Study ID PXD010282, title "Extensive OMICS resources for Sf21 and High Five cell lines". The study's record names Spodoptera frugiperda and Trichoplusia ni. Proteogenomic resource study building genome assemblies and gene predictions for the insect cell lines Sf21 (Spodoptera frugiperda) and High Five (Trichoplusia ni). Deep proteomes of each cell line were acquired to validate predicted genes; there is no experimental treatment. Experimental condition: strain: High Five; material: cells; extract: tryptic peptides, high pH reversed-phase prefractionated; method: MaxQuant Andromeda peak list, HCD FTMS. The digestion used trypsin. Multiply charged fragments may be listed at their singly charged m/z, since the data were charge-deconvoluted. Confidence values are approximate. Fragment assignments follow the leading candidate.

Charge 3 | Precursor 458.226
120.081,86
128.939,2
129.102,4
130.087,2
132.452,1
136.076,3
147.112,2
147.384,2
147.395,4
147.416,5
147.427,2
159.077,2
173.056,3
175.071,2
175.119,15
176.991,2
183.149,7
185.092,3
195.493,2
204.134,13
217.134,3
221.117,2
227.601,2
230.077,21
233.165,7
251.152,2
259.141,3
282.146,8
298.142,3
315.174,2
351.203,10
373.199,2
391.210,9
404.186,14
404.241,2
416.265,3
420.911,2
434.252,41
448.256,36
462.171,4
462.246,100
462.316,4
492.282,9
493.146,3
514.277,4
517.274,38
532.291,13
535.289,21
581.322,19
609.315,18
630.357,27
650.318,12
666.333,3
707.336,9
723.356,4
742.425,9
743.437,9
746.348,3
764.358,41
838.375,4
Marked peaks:
462.246: b4+
120.081: immonium F
764.358: y8+
434.252: a4+
517.274: y5-H2O+
448.256: y4+
535.289: y5+
230.077: int. GGD
581.322: a5+
609.315: b5+
204.134: y2+
650.318: y6+
351.203: y3+
391.210: b3+
707.336: y7+
723.356: b7+
129.102: y1-H2O+
666.333: b6+
259.141: y5-H2O++
185.092: int. SP
746.348: y8-H2O+
173.056: int. GD
147.112: y1+
373.199: b3-H2O+
159.077: int. SA
130.087: y1-NH3+
Peptide candidates:
1. RFSAFGGDSPFGK | very strong
Calculated monoisotopic mass: 1371.6571 Da; Cleavages seen: 10 of 12; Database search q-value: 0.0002; Neutral mass: 1371.656 Da